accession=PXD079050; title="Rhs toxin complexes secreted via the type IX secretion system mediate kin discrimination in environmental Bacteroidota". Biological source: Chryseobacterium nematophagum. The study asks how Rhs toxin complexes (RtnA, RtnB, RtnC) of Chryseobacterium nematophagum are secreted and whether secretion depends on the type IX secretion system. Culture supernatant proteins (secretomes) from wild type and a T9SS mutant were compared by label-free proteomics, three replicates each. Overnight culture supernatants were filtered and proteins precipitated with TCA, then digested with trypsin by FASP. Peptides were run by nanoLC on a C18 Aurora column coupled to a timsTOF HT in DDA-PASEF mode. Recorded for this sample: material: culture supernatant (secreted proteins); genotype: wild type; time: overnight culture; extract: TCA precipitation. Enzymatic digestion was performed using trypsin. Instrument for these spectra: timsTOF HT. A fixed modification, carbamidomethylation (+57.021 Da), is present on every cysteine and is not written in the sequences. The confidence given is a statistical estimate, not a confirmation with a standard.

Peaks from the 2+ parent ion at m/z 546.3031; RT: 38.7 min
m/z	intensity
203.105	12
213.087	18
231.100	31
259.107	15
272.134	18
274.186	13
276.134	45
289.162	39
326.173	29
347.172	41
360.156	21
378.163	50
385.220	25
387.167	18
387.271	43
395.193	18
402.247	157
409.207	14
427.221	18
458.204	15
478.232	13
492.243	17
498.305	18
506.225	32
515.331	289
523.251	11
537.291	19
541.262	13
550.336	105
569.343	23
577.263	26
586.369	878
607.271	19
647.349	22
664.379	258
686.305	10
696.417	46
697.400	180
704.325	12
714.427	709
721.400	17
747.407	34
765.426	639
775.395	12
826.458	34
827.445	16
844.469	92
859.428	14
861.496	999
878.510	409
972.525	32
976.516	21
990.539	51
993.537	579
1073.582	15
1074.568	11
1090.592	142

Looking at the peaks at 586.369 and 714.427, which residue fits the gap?
The residue mass of glutamine (Q) is 128.059, which matches the gap of 128.058.

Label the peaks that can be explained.
289.162  y2
402.247  y3
515.331  y4
586.369  y5
714.427  y6
861.496  y7
990.539  y8
231.100  b2
378.163  b3
506.225  b4
577.263  b5
272.134  y2-NH3
385.220  y3-NH3
498.305  y4-NH3
569.343  y5-NH3
697.400  y6-NH3
844.469  y7-NH3
972.525  y8-H2O
213.087  b2-H2O
360.156  b3-H2O
203.105  a2
478.232  a4
537.291  precursor-H2O^2
276.134  internal FQ
347.172  internal FQA

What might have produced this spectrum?
#1 TEFQALLNR	0.90